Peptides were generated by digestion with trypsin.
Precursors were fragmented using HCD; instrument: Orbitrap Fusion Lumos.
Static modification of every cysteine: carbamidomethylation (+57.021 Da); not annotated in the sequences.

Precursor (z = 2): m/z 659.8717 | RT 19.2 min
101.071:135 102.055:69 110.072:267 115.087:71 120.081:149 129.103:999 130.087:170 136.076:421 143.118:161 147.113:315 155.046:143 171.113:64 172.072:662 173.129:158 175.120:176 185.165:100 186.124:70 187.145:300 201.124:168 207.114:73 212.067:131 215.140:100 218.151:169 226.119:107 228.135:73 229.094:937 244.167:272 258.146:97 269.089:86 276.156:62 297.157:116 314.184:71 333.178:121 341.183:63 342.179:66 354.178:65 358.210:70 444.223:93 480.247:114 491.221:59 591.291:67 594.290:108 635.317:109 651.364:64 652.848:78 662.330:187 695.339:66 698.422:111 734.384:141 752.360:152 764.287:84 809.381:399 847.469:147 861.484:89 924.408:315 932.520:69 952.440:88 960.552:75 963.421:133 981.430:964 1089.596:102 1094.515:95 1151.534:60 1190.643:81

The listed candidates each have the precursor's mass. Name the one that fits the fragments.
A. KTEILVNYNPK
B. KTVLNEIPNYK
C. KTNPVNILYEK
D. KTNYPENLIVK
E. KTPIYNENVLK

A fits best.

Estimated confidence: 0.99
Identified fragments: 129.103 [y1-H2O] | 136.076 [imm. Y] | 147.113 [y1] | 244.167 [y2] | 130.087 [y1-NH3] | 847.469 [y7] | 734.384 [y6] | 635.317 [y5] | 1089.596 [y9] | 1190.643 [y10] | 960.552 [y8] | 358.210 [y3] | 102.055 [imm. E] | 651.364 [precursor-NH3^2+] | 341.183 [b3-H2O]